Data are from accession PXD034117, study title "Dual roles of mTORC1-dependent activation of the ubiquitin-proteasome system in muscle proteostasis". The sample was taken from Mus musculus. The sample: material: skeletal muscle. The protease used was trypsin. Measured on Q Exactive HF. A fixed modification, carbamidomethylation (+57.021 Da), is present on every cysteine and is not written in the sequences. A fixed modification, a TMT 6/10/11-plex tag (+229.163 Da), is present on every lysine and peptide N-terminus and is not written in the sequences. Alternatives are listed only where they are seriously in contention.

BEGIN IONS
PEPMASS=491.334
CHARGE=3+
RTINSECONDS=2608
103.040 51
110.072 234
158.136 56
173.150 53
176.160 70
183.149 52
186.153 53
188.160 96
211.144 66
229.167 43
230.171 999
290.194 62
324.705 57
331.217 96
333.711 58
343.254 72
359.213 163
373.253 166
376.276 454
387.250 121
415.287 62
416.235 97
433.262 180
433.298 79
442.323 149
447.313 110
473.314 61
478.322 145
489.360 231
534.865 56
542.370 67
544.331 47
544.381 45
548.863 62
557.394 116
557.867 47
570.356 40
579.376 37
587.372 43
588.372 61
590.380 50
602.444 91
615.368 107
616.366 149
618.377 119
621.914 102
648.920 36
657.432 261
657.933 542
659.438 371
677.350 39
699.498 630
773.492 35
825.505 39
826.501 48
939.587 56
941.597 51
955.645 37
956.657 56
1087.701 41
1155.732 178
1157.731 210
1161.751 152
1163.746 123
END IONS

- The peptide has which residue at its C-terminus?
  K = lysine.

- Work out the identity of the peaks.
  376.276 y1 +K, 489.360 y2 +L, 602.444 y3 +L, 699.498 y4 +P, 557.394 y6++ +GK, 359.213 b1 +E, 416.235 b2 +G, 773.492 b3 +K, 387.250 b3++, 548.863 b6++ +PLL, 331.217 a1, 230.171 tag ion

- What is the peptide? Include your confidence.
  EGKPLLK
Est. probability: 99%

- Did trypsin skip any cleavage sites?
  Missed cleavages: none.

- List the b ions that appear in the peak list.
  b1, b2, b3 and b6.